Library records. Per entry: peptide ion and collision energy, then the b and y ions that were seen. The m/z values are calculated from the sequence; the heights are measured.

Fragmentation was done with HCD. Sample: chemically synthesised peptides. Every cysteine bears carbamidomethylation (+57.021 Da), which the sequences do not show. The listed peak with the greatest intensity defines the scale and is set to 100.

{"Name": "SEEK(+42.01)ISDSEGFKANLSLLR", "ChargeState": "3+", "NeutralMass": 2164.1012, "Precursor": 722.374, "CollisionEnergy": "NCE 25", "productMz": [175.1190, 217.0819, 346.1245, 457.7927, 488.3191, 516.2300, 559.8376, 624.3589, 629.3141, 667.8750, 715.4461, 725.3884, 768.9045, 786.4832, 825.4465, 910.4993, 914.5782, 975.0206, 1118.6681], "intensity": [1, 19, 6, 3, 2, 23, 5, 2, 10, 12, 3, 12, 100, 5, 75, 30, 2, 34, 1], "ion": ["y1+", "b2+", "b3+", "y8++", "y4+", "b4+", "y10++", "y11++", "b5+", "y12++", "y6+", "y13++", "y14++", "y7+", "y15++", "y16++", "y8+", "y17++", "y10+"]}

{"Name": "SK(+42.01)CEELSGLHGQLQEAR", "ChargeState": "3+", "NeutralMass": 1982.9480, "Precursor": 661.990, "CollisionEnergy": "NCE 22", "productMz": [258.1448, 418.1755, 547.2181, 554.7965, 592.2742, 598.3126, 654.8546, 719.3759, 783.8972, 801.4213, 863.9125, 869.9069], "intensity": [25, 5, 2, 4, 3, 8, 8, 7, 23, 1, 100, 1], "ion": ["b2+", "b3+", "b4+", "y10++", "b10++", "y11++", "y12++", "y13++", "y14++", "y7+", "y15++", "b15++"]}

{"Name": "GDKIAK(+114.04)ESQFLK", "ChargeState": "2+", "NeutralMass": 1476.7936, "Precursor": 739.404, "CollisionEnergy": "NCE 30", "productMz": [147.1128, 260.1969, 301.1506, 407.2653, 414.2347, 485.2718, 497.2718, 532.7904, 535.3239, 536.2751, 589.3324, 609.8093, 622.3559, 653.3799, 666.3513, 710.8934, 727.4097, 751.3985, 856.4523, 943.4843, 993.5364, 1064.5735, 1071.5430, 1177.6576, 1218.6113, 1331.6954], "intensity": [23, 17, 19, 15, 47, 19, 2, 3, 6, 3, 2, 7, 21, 35, 6, 12, 17, 31, 11, 4, 37, 100, 10, 33, 11, 12], "ion": ["y1+", "y2+", "b3+", "y3+", "b4+", "b5+", "y7++", "y8++", "y4+", "b9++", "y9++", "b10++", "y5+", "y10++", "b11++", "y11++", "b6+", "y6+", "b7+", "b8+", "y7+", "y8+", "b9+", "y9+", "b10+", "b11+"]}

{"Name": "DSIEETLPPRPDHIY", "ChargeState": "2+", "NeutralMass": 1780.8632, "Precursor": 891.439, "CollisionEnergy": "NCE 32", "productMz": [182.0812, 203.0663, 295.1652, 316.1503, 445.1929, 497.7589, 574.2355, 644.3038, 675.2832, 744.3599, 800.4050, 897.4577, 994.5105, 1107.5946, 1138.5739, 1208.6422, 1337.6848, 1350.6536, 1466.7274, 1487.7125], "intensity": [3, 5, 3, 6, 9, 3, 4, 3, 7, 6, 2, 9, 100, 13, 3, 10, 5, 4, 3, 2], "ion": ["y1+", "b2+", "y2+", "b3+", "b4+", "y8++", "b5+", "y5+", "b6+", "b13++", "y6+", "y7+", "y8+", "y9+", "b10+", "y10+", "y11+", "b12+", "y12+", "b13+"]}

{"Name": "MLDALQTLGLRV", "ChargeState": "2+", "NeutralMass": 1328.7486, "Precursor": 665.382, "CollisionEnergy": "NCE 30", "productMz": [245.1318, 274.1874, 360.1588, 387.2714, 431.1959, 444.2929, 544.2800, 557.3770, 599.8613, 606.8421, 658.4246, 672.3385, 773.3862, 786.4832, 899.5673, 970.6044, 1085.6313, 1198.7155], "intensity": [45, 15, 61, 6, 48, 48, 12, 24, 2, 2, 59, 3, 3, 100, 48, 32, 86, 10], "ion": ["b2+", "y2+", "b3+", "y3+", "b4+", "y4+", "b5+", "y5+", "y11++", "b11++", "y6+", "b6+", "b7+", "y7+", "y8+", "y9+", "y10+", "y11+"]}

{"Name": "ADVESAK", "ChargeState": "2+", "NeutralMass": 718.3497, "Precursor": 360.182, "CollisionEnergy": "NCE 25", "productMz": [147.1128, 187.0713, 218.1499, 267.1501, 286.1397, 305.1819, 324.6636, 434.2245, 533.2930, 648.3199], "intensity": [10, 33, 8, 8, 4, 31, 3, 43, 100, 70], "ion": ["y1+", "b2+", "y2+", "y5++", "b3+", "y3+", "y6++", "y4+", "y5+", "y6+"]}

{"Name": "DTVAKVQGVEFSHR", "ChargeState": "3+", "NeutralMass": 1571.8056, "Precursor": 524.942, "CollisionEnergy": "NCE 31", "productMz": [175.1190, 200.1086, 217.0819, 258.1448, 273.6428, 312.1779, 316.1503, 338.1641, 387.1874, 387.6983, 399.2099, 400.2191, 416.2090, 449.7533, 515.2824, 529.7725, 546.2783, 593.8200, 614.3508, 629.3386, 675.3209, 678.8727, 729.3966, 742.4094, 774.3893, 799.4308, 831.4108, 898.4993, 959.4694, 1027.5419, 1058.5377], "intensity": [37, 2, 54, 2, 10, 12, 9, 7, 5, 5, 33, 9, 6, 2, 2, 10, 63, 33, 7, 100, 80, 68, 6, 5, 8, 24, 39, 3, 28, 2, 19], "ion": ["y1+", "y3++", "b2+", "b5++", "y4++", "y2+", "b3+", "y5++", "b4+", "y6++", "y3+", "b8++", "y7++", "b9++", "b5+", "y9++", "y4+", "y10++", "b6+", "y11++", "y5+", "y12++", "y13++", "b7+", "y6+", "b8+", "y7+", "b9+", "y8+", "b10+", "y9+"]}

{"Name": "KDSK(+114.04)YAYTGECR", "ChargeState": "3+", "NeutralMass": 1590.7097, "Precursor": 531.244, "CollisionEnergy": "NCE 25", "productMz": [175.1190, 244.1292, 261.1105, 311.6343, 331.1612, 335.1496, 368.6848, 393.1660, 404.2034, 464.1922, 485.7351, 521.2137, 536.2589, 564.7697, 573.2991, 622.2614, 674.8011, 732.3146, 736.3624, 785.3246, 807.3995, 856.3618, 970.4629, 1019.4251], "intensity": [2, 2, 2, 19, 2, 10, 6, 13, 23, 9, 18, 88, 16, 2, 6, 100, 1, 2, 12, 49, 37, 10, 13, 2], "ion": ["y1+", "b2+", "y4++", "y5++", "b3+", "y2+", "b5++", "y6++", "b6++", "y3+", "b7++", "y4+", "b8++", "b9++", "b4+", "y5+", "y10++", "y11++", "b5+", "y6+", "b6+", "y7+", "b7+", "y8+"]}

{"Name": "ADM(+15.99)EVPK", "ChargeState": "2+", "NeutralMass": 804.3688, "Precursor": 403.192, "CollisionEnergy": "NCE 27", "productMz": [147.1128, 187.0713, 244.1656, 310.1596, 334.1067, 343.2340, 367.6731, 463.1493, 472.2766, 562.2177, 619.3120, 734.3389], "intensity": [15, 22, 100, 11, 11, 11, 14, 15, 15, 5, 37, 35], "ion": ["y1+", "b2+", "y2+", "y5++", "b3+", "y3+", "y6++", "b4+", "y4+", "b5+", "y5+", "y6+"]}